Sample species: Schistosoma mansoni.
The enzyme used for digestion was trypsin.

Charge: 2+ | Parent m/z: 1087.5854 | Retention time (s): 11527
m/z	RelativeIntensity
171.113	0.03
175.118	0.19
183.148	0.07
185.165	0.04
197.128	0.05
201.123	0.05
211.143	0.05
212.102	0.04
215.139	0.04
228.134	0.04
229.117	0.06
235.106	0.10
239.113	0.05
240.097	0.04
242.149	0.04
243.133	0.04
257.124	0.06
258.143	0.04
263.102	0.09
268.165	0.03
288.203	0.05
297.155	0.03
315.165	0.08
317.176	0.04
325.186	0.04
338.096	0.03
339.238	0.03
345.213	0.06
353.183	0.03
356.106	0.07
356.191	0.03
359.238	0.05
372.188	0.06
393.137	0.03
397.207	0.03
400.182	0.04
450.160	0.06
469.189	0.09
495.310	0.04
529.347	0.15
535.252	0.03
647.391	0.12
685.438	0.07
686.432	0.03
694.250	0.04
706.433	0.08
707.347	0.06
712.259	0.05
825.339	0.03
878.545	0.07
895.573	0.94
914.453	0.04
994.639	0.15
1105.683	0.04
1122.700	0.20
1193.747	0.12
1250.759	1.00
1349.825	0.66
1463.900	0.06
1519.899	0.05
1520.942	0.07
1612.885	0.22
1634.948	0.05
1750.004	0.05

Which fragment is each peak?
y1 (175.118) | y2 (288.203) | y3 (359.238) | y5 (529.347) | y7 (685.438) | y9 (895.573) | y10 (994.639) | y11 (1122.700) | y12 (1193.747) | y13 (1250.759) | y14 (1349.825) | y17 (1634.948) | b2 (263.102) | b7 (712.259) | b8 (825.339) | y9-NH3 (878.545) | y11-NH3 (1105.683) | b7-H2O (694.250) | a2 (235.106) | int. GI (171.113) | int. PL-CO (183.148) | int. VP (197.128) | int. PL (211.143) | int. QV (228.134) | int. GIA (242.149) | int. GAQ (257.124) | int. PLG (268.165) | int. QVP (325.186) | int. VGAQ (356.191)

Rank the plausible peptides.
DFYGGN[+0.9840]GIVGAQVPLGVGIALR, probability 0.95

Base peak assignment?
m/z 1250.759 is assigned as y13, that is, the last 13 residues (GAQVPLGVGIALR), charge 1+.

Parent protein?
Pyruvate dehydrogenase E1 component subunit alpha (G4VT40), residues 158 to 179 (not unique: other genes encoding it, 1).